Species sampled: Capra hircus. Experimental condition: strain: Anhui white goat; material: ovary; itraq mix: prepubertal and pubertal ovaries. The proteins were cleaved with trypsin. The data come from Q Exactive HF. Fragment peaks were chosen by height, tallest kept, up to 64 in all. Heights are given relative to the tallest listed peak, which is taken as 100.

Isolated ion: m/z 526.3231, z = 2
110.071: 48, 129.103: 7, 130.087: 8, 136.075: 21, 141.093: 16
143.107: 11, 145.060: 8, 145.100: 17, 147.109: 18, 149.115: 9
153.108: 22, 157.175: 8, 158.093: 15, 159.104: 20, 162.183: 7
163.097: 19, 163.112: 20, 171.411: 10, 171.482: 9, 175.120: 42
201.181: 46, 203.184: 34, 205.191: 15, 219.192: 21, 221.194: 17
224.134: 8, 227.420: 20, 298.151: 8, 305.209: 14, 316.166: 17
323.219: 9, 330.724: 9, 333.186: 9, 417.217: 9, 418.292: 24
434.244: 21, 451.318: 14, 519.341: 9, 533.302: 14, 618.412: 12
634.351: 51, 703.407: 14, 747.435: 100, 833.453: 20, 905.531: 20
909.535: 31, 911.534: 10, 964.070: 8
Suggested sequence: [iTRAQ8plex]-LTISSAR (0.30) / [iTRAQ8plex]-ITVTTGR (0.30)
The fragments do not clearly separate these candidates.
Neutral mass: 1050.632 Da
Peak identities under the best match:
- y1, 175.120
- y3, 333.186
- y5, 533.302
- y6, 634.351
- b1, 418.292
- b2, 519.341
- y1-NH3, 158.093
- y3-NH3, 316.166
- intact tag, 305.209